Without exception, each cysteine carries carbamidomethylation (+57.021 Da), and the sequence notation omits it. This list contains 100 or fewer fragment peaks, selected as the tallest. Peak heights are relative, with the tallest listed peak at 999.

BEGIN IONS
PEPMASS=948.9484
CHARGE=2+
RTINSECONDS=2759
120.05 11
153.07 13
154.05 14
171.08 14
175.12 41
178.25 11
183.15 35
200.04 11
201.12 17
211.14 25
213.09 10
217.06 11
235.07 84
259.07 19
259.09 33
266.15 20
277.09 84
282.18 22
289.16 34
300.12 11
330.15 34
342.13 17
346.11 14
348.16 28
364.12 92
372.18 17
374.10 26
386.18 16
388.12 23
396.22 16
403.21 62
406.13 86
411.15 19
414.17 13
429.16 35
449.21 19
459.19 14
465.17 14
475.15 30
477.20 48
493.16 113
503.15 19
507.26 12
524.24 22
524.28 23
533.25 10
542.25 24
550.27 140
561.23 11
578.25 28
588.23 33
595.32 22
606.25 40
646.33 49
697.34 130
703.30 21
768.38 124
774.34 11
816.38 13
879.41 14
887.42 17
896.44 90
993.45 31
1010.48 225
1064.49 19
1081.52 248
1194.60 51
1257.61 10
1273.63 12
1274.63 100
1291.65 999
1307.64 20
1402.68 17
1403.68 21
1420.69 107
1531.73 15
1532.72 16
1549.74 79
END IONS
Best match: ISM(+15.99)EEPLANQAFFNNR 0.99
Chemical formula: C82H125N23O27S; Calculated monoisotopic mass: 1895.8836 Da; Share of listed intensity explained: 90%; Order not shown by the fragments: I1-S2
Explained peaks:
y1 175.12
y2 289.16
y3 403.21
y4 550.27
y5 697.34
y6 768.38
y7 896.44
y8 1010.48
y9 1081.52
y10 1194.60
y11 1291.65
y11++ 646.33
y12 1420.69
y13 1549.74
b2 201.12
b3 348.16
b4 477.20
b5 606.25
b6 703.30
b7 816.38
b8 887.42
y3-NH3 386.18
y4-NH3 533.25
y7-NH3 879.41
y8-NH3 993.45
y9-NH3 1064.49
y11-NH3 1274.63
y12-H2O 1402.68
y12-NH3 1403.68
y13-H2O 1531.73
y13-NH3 1532.72
b3-H2O 330.15
b4-H2O 459.19
b5-CH4SO 542.25
b5-H2O 588.23
a4 449.21
a5 578.25
int PL-CO 183.15
int PL 211.14
int SM(+15.99)-H2O 217.06
int SM(+15.99) 235.07
int M(+15.99)E-H2O 259.07
int EE 259.09
int M(+15.99)E 277.09
int PLA 282.18
int SM(+15.99)E-H2O 346.11
int SM(+15.99)E 364.12
int M(+15.99)EE-H2O 388.12
int PLAN 396.22
int M(+15.99)EE 406.13
int SM(+15.99)EE 493.16
int PLANQ 524.28
int PLANQA 595.32

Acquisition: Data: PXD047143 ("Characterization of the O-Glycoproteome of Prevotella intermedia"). Sample origin: Prevotella intermedia ATCC 25611 = DSM 20706. Sample conditions: strain: ATCC 25611. For digestion, trypsin was used. Instrument: Orbitrap Fusion Lumos.